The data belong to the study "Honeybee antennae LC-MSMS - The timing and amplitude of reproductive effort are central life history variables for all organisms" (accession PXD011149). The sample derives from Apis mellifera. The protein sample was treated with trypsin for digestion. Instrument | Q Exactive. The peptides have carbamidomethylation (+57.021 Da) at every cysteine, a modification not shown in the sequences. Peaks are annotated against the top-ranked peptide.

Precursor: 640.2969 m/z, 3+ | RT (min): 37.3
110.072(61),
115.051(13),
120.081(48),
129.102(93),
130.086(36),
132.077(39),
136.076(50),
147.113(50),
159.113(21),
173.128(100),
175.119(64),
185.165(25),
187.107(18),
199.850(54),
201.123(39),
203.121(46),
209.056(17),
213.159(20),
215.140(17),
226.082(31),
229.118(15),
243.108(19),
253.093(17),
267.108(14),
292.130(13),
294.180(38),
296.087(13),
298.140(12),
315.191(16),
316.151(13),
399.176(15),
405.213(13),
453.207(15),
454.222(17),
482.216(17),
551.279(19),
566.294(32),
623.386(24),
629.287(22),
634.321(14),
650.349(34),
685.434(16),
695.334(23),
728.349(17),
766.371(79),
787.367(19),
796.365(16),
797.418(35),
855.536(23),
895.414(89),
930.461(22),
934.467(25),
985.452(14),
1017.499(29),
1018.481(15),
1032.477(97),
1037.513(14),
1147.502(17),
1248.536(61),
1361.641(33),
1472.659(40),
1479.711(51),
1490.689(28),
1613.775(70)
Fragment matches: y(1) +R = 175.119, y(3) +YD = 453.207, y(4) +L = 566.294, y(5) +E = 695.334, y(6) +A = 766.371, y(7) +E = 895.414, y(8) +H = 1032.477, y(9) +D = 1147.502, y(10) +T = 1248.536, y(11) +L = 1361.641, y(12) +E = 1490.689, b(2) +NQ = 243.108, y(12)-18 = 1472.659, b(2)-17 = 226.082, int(SVE-18) = 298.140, int(SVE) = 316.151, imm(H) = 110.072, imm(Y) = 136.076
Leading candidate: NQSVELTDHEAELYDR - confident
Mods: none
Molecular formula: C80H123N23O32
Monoisotopic mass: 1917.8704 Da
Precursor error: -0.8 ppm
Backbone bonds with an ion: 12 of 15
Taxon: Apis mellifera
Precursor neutral mass: 1917.869 Da
Probably mixed in: IVVEPDLHSHLETSTSR, charge 3, m/z 640.67; its peaks: b(2) = 213.159, y(5) = 551.279, y(8) = 930.461, y(9) = 1017.499, y(13) = 1479.711